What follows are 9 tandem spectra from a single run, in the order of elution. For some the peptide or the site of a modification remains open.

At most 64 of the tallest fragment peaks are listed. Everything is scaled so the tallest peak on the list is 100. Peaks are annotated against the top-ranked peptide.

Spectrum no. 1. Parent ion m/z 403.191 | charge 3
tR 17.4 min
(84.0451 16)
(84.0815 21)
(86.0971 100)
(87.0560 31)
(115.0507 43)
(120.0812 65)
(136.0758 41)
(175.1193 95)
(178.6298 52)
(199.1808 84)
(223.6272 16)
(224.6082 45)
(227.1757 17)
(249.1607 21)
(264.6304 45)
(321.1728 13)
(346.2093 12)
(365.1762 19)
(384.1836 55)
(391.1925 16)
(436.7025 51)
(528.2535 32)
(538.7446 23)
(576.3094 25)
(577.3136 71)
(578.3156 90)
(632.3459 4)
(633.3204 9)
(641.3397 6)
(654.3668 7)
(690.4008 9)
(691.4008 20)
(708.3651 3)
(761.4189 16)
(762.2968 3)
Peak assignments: none
Peptide candidates: not identified

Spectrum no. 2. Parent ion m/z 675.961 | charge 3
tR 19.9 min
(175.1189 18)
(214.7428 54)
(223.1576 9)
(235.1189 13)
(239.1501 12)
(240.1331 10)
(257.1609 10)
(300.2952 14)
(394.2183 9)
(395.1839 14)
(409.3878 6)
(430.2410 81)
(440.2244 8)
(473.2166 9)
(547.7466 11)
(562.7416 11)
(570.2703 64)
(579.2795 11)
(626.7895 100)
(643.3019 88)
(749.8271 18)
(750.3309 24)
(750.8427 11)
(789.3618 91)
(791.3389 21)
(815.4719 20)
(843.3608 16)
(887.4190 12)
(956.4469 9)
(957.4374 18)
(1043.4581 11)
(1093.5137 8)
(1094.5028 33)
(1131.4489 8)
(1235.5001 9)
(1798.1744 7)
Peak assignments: none
Peptide candidates: no confident match

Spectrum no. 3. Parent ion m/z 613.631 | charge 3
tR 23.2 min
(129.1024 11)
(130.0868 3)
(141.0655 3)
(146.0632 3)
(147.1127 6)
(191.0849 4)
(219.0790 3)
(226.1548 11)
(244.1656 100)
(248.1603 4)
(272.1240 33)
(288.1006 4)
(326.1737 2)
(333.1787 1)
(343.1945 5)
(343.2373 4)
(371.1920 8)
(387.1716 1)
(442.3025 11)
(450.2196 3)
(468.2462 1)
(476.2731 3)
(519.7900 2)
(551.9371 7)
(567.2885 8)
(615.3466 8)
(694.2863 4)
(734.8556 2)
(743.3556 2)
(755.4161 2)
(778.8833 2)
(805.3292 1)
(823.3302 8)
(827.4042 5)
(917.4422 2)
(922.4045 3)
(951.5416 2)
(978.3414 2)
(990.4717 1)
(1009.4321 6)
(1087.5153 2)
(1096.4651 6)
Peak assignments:
147.1127 y1 +K
333.1787 y3 +GE
567.2885 y5 +PH
743.3556 y12^2
778.8833 y13^2 +A
827.4042 y14^2 +P
551.9371 y14^3
129.1024 y1-H2O
130.0868 y1-NH3
734.8556 y12-NH3^2
Peptide candidates: {"GGAPAQFEDRKDPHGEK": "high"}
Share of listed intensity explained: 16%
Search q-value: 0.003
Protein: Death-inducer obliterator 1 (Dido1, Q8C9B9)
Residues the ladder does not order: G1-A3, Q6-D12, P13-H14, G15-E16
Probable second peptide in the scan: MSSVEEDSDTK (2+, m/z 614.26): b2 219.0790, y2 248.1603, y4 450.2196, y6 694.2863, y7 823.3302, y8 922.4045, y9 1009.4321, y10 1096.4651

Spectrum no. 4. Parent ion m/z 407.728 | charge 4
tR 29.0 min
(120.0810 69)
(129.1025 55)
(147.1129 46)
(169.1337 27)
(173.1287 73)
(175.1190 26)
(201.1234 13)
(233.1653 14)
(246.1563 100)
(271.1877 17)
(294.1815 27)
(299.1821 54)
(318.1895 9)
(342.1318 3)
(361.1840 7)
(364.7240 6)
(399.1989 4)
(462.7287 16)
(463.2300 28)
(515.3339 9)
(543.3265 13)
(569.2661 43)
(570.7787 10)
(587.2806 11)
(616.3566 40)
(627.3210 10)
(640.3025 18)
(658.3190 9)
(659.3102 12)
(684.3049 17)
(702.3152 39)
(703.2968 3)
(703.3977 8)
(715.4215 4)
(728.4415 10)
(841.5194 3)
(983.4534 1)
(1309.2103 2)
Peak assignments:
147.1129 y1 +K
543.3265 y5
728.4415 y7 +GK
364.7240 y7^2
841.5194 y8 +L
299.1821 b3 +RAA
640.3025 b6 +PED
129.1025 y1-H2O
271.1877 a3
342.1318 int PED
120.0810 imm F
Peptide candidates: {"RAAPEDFLGKGPNKK": "high"}
Share of listed intensity explained: 34%
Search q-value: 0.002
Protein: THO complex subunit 1 (Thoc1, Q8R3N6)
Residues the ladder does not order: R1-A3, P4-D6, G9-K10, G11-K14

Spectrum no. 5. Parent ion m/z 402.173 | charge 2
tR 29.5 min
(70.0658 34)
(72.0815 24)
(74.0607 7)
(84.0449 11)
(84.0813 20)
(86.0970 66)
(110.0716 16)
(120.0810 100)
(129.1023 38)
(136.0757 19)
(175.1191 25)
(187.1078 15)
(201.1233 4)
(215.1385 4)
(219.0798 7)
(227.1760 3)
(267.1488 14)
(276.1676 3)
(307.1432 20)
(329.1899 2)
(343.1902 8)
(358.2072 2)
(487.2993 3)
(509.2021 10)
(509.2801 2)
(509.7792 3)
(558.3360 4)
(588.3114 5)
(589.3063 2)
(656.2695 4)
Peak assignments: none
Peptide candidates: unknown

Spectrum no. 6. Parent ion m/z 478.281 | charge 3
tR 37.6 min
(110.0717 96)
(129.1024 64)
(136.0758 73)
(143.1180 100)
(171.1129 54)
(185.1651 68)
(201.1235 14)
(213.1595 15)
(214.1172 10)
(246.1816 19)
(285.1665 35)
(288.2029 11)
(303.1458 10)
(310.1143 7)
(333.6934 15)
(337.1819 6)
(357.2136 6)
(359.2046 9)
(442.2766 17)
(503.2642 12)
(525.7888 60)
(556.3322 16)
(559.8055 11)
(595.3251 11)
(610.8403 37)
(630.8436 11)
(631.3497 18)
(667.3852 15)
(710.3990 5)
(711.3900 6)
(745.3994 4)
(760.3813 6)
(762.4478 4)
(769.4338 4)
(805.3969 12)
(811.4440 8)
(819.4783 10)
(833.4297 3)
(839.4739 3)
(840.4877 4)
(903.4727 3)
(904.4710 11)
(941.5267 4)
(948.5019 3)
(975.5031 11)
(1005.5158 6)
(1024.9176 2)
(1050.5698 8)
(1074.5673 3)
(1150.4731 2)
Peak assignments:
246.1816 y2 +VK
1050.5698 y9
525.7888 y9^2
610.8403 y11^2 +GL
667.3852 y12^2 +I
213.1595 b2 +VI
129.1024 y1-H2O
357.2136 y3-H2O
941.5267 b9-H2O
185.1651 a2
110.0717 imm H
Peptide candidates: {"VIGLPGHREVEVK": "moderate"}

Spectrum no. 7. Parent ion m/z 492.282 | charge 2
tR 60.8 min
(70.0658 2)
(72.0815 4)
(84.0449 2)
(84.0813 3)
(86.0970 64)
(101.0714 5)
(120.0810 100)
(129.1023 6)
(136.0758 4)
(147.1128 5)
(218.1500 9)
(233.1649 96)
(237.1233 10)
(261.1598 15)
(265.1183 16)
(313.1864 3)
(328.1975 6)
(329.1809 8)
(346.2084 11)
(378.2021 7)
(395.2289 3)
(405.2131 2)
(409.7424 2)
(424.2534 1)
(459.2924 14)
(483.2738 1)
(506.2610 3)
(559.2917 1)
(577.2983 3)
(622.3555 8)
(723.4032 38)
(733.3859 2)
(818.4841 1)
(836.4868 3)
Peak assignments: none
Peptide candidates: unknown

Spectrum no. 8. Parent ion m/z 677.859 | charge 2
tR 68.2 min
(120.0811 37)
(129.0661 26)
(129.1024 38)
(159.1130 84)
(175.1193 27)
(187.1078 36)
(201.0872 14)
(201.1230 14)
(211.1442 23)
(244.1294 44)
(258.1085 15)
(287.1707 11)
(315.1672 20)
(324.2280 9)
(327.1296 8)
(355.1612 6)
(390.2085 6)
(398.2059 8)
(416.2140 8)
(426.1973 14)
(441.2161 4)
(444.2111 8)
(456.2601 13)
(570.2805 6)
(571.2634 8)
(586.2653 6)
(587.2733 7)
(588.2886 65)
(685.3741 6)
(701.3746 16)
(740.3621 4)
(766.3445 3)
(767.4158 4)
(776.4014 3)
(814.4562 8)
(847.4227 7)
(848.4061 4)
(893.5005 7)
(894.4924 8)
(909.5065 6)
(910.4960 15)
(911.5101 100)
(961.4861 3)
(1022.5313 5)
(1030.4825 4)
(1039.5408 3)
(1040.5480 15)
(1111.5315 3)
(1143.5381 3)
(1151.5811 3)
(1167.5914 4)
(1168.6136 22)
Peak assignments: none
Peptide candidates: none found

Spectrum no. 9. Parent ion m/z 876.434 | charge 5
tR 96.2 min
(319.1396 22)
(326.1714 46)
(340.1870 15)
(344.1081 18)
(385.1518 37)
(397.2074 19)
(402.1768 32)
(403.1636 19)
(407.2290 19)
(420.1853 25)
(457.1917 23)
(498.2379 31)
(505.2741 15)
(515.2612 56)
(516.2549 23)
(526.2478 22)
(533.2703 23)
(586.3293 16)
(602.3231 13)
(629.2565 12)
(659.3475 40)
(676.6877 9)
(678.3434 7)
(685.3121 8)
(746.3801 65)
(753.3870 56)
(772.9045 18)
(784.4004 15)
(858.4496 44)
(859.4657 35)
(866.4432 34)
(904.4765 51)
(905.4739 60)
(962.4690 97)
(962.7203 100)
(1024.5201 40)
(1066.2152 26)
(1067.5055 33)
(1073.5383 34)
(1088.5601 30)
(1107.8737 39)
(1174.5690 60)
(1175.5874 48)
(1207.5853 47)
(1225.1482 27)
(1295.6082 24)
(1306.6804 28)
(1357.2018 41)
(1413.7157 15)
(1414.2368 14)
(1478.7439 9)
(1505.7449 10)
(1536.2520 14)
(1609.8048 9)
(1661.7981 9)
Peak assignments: none
Peptide candidates: unidentified

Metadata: This sample is of Mus musculus origin. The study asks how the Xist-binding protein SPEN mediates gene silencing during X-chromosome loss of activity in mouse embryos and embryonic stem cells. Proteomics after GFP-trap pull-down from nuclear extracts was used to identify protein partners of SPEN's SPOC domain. Recorded for this sample: material: nuclear extract; extract: GFP-trap immunoprecipitate. Digest: trypsin. Instrument: Q Exactive HF-X (fragmentation by HCD).